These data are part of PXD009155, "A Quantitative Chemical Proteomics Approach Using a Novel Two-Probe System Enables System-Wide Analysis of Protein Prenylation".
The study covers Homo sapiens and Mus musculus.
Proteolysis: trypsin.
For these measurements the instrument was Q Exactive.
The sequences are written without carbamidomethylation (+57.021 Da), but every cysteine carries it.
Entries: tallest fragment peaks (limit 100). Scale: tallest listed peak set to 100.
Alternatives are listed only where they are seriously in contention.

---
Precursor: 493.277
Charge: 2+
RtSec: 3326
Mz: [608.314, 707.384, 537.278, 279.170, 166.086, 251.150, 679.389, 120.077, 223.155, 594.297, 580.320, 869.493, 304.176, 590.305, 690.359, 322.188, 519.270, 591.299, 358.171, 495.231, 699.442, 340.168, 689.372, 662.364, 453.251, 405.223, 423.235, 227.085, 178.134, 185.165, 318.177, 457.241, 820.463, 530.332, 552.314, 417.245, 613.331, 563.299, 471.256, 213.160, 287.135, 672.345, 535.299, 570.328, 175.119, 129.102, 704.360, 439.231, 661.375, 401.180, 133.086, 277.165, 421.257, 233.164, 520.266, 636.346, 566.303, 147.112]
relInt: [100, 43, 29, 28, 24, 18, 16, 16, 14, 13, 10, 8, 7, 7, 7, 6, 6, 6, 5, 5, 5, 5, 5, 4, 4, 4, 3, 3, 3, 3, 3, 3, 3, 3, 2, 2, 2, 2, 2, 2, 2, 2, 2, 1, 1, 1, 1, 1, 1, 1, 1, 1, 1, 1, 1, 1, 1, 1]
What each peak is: y1 at 166.086; y2 at 279.170; b2 at 251.150; b3 at 322.188; b4 at 423.235; b5 at 537.278; b6 at 608.314; b7 at 707.384; b8 at 820.463; b3-H2O at 304.176; b4-H2O at 405.223; b5-H2O at 519.270; b6-H2O at 590.305; b7-H2O at 689.372; b7-NH3 at 690.359; a2 at 223.155; a6 at 580.320; a7 at 679.389; int(VL-CO) at 185.165; int(VL) at 213.160; int(ATN) at 287.135; int(ATNA) at 358.171
Putative peptide: HIATNAVLF
Reliability: 0.99
Mods: none | Formula: C46H72N12O12 | Theoretical neutral mass: 984.5393 Da | From protein: Ovalbumin (SERPINB14, P01012) | Species: Gallus gallus | Measured neutral mass: 984.539 Da | Order not shown by the fragments: H1-I2